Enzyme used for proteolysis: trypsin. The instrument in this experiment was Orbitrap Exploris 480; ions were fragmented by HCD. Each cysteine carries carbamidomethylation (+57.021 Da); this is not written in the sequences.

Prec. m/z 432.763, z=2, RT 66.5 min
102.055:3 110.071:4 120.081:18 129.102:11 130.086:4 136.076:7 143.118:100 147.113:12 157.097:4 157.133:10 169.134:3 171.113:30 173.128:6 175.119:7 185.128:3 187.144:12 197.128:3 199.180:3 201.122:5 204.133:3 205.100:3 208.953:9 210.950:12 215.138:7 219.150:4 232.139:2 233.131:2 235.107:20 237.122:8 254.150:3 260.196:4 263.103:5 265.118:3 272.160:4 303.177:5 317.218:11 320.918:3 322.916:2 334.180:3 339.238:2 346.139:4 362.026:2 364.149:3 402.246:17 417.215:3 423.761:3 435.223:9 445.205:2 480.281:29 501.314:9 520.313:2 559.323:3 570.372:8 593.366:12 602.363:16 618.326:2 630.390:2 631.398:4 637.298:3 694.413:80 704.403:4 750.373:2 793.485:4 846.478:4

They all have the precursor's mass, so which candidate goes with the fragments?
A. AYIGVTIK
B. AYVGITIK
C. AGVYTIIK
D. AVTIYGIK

D
For the b and y ions, the match counts are 4 for A, 5 for B, 3 for C and 9 for D.

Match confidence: very high
Annotated peaks:
- 147.113: y1
- 260.196: y2
- 317.218: y3
- 480.281: y4
- 593.366: y5
- 694.413: y6
- 793.485: y7
- 171.113: b2
- 272.160: b3
- 129.102: y1-H2O
- 130.086: y1-NH3
- 254.150: b3-H2O
- 143.118: a2
- 423.761: precursor-H2O 2+
- 173.128: int(VT-CO)
- 187.144: int(TI-CO)
- 197.128: int(TI-H2O)
- 201.122: int(VT)
- 215.138: int(TI)
- 435.223: int(TIYG)
- 136.076: imm. Y